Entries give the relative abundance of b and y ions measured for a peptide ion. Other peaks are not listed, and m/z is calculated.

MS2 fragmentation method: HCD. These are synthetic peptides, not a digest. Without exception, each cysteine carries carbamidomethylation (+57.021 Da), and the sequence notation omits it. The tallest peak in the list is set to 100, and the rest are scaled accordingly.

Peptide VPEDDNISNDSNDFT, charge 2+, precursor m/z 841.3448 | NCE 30
120.066 7 y1
197.128 9 b2
267.134 47 y2
326.171 5 b3
382.161 2 y3
441.198 8 b4
556.225 15 b5
583.236 2 y5
670.268 42 b6
783.352 100 b7
870.384 19 b8
899.338 4 y8
984.427 15 b9
1099.454 28 b10
1186.486 7 b11
1300.529 6 b12
1415.556 45 b13

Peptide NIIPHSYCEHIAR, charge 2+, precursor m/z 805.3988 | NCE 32
175.119 4 y1
228.134 54 b2
246.156 3 y2
341.218 9 b3
359.240 2 y3
496.299 7 y4
518.237 2 y8(2+)
586.767 27 y9(2+)
625.342 2 y5
626.282 12 b10(2+)
635.293 56 y10(2+)
682.824 1 b11(2+)
691.835 6 y11(2+)
785.372 6 y6
948.436 12 y7
1035.468 37 y8
1172.527 11 y9
1251.557 3 b10
1269.579 100 y10
1382.663 5 y11

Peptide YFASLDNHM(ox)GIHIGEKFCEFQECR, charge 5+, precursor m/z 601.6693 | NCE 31
175.119 61 y1
311.139 100 b2
335.150 75 y2
382.176 9 b3
464.192 53 y3
580.592 24 y13(3+)
592.251 80 y4
652.282 47 y9(2+)
686.306 23 y16(3+)
697.319 18 b6
739.319 95 y5
745.314 84 y11(2+)
770.007 26 y18(3+)
801.856 70 y12(2+)
808.349 65 y19(3+)
868.362 43 y6
870.385 51 y13(2+)
875.054 23 y21(3+)
955.438 32 y15(2+)
1028.392 64 y7
1028.956 10 y16(2+)
1175.461 34 y8
1489.620 9 y11

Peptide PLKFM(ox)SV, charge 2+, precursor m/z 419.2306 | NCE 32
118.086 48 y1
205.118 79 y2
211.144 42 b2
317.175 3 b5(2+)
339.239 30 b3
352.154 33 y3
360.691 17 b6(2+)
486.307 28 b4
499.222 36 y4
627.317 100 y5
633.343 12 b5
720.375 10 b6
740.401 98 y6

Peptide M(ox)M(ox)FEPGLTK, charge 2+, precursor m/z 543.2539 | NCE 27
147.113 14 y1
248.160 26 y2
295.078 36 b2
361.245 3 y3
418.266 5 y4
442.146 10 b3
469.736 7 y8(2+)
515.319 100 y5
571.189 25 b4
644.361 31 y6
725.263 4 b6
791.430 80 y7
838.347 8 b7
938.465 12 y8
939.395 5 b8

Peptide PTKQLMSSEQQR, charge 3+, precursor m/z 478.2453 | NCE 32
175.119 10 y1
199.108 5 b2
284.676 5 b5(2+)
303.178 10 y2
324.159 2 y5(2+)
327.203 7 b3
350.197 2 b6(2+)
367.675 1 y6(2+)
393.713 2 b7(2+)
431.236 29 y3
455.261 12 b4
560.279 25 y4
568.345 8 b5
617.814 5 y10(2+)
647.311 44 y5
668.338 6 y11(2+)
699.386 2 b6
734.343 100 y6
786.418 1 b7
865.383 17 y7
978.467 7 y8
1106.526 5 y9

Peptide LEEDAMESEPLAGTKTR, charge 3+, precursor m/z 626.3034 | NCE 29
175.119 10 y1
243.134 69 b2
276.167 3 y2
317.188 4 y6(2+)
372.177 8 b3
422.256 37 y8(2+)
486.777 3 y9(2+)
487.203 6 b4
530.293 22 y10(2+)
562.331 26 y5
594.815 40 y11(2+)
633.368 29 y6
660.335 48 y12(2+)
689.281 3 b6
695.853 35 y13(2+)
746.452 7 y7
753.367 40 y14(2+)
817.888 100 y15(2+)
843.505 88 y8
882.409 36 y16(2+)
972.547 12 y9
1034.398 3 b9
1059.579 28 y10
1188.622 15 y11
1319.662 3 y12

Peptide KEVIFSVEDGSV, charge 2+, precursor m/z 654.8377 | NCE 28
118.086 63 y1
205.118 82 y2
258.145 21 b2
262.140 21 y3
352.703 1 b6(2+)
357.213 48 b3
377.167 24 y4
402.237 3 b7(2+)
466.758 8 b8(2+)
470.297 100 b4
506.209 46 y5
524.271 13 b9(2+)
552.782 14 b10(2+)
596.298 17 b11(2+)
605.278 15 y6
617.366 97 b5
692.310 23 y7
704.398 35 b6
803.466 76 b7
839.378 23 y8
932.509 48 b8
952.462 6 y9
1047.536 31 b9
1104.557 46 b10
1191.589 34 b11

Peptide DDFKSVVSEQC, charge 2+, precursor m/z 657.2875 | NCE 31
179.048 100 y1
231.061 6 b2
307.107 48 y2
378.130 5 b3
506.225 6 b4
523.182 20 y4
593.257 12 b5
622.250 8 y5
692.325 21 b6
791.393 31 b7
878.425 7 b8
936.445 5 y8
1007.468 8 b9
1135.527 6 b10

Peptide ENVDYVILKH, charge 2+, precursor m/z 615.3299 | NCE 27
156.077 100 y1
244.093 71 b2
284.172 33 y2
343.161 16 b3
386.739 7 y6(2+)
397.256 34 y3
444.253 10 y7(2+)
458.188 10 b4
493.787 24 y8(2+)
510.340 46 y4
550.809 15 y9(2+)
609.408 45 y5
621.251 10 b5
720.320 15 b6
772.472 53 y6
833.404 7 b7
887.499 95 y7
946.488 5 b8
986.567 41 y8

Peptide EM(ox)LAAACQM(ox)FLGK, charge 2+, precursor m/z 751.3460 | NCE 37
147.113 65 y1
204.134 49 y2
277.085 100 b2
317.218 26 y3
390.169 35 b3
464.287 32 y4
611.322 19 y5
899.411 15 y7
970.448 9 y8
1041.486 25 y9
1112.523 29 y10

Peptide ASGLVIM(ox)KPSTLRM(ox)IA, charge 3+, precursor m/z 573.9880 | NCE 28
159.076 17 b2
216.098 10 b3
329.182 22 b4
428.250 10 b5
452.750 3 y8(2+)
506.276 2 y4
516.797 8 y9(2+)
541.334 1 b6
590.315 27 y10(2+)
619.360 2 y5
646.857 96 y11(2+)
696.391 100 y12(2+)
720.407 2 y6
752.933 9 y13(2+)
781.444 39 y14(2+)
807.439 2 y7
815.955 2 b15(2+)
816.465 2 b8
824.960 10 y15(2+)
904.492 17 y8
1032.587 3 y9

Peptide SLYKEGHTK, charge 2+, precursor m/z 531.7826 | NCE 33
147.113 21 y1
201.123 48 b2
248.160 29 y2
286.145 2 y5(2+)
350.193 12 y6(2+)
364.187 6 b3
385.219 10 y3
408.206 10 b7(2+)
431.725 62 y7(2+)
442.241 27 y4
458.730 8 b8(2+)
488.267 15 y8(2+)
492.282 2 b4
571.283 69 y5
621.324 6 b5
678.346 4 b6
699.378 73 y6
815.405 14 b7
862.442 100 y7
916.452 6 b8
975.526 2 y8

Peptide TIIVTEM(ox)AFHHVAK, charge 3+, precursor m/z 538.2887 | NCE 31
147.113 24 y1
215.139 75 b2
218.150 24 y2
317.218 11 y3
328.223 10 b3
454.277 17 y4
478.742 8 y8(2+)
543.263 8 y9(2+)
591.336 13 y5
593.787 69 y10(2+)
643.322 59 y11(2+)
699.864 100 y12(2+)
733.877 3 b13(2+)
738.405 14 y6
809.442 10 y7
956.477 12 y8
1085.520 8 y9
1186.567 20 y10